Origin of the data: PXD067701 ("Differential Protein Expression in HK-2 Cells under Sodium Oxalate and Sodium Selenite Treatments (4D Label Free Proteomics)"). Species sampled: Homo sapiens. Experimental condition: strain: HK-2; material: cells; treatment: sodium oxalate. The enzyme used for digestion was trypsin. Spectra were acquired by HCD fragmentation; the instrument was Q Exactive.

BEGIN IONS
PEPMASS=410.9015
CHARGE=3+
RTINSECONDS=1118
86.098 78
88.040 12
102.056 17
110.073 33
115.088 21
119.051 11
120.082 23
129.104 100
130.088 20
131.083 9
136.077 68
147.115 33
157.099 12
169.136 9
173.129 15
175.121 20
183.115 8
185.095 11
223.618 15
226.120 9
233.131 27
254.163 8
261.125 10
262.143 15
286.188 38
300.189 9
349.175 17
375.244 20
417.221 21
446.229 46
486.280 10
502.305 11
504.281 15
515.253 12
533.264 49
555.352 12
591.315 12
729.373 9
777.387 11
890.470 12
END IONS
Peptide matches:
#1 LKPYPVSPSDK, 0.99
Calculated mass: 1229.6656 Da; Error: +13.9 ppm; Explained intensity: 61%; Backbone bonds with an ion: 7 of 10; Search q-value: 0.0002; Measured neutral mass: 1229.683 Da; Peptide ends: one end was not made by the enzyme
Fragment ions: y_1-H2O 129.104; L/I immonium 86.098; Y immonium 136.077; y_5 533.264; y_4 446.229; y_1 147.115; internal-PY-CO 233.131; y_1-NH3 130.088; y_3 349.175; y_4++ 223.618; y_2 262.143; internal-SP-CO 157.099; y_5-H2O 515.253; D immonium 88.040; b_4 502.305; internal-SP 185.095; internal-PY 261.125; b_5++ 300.189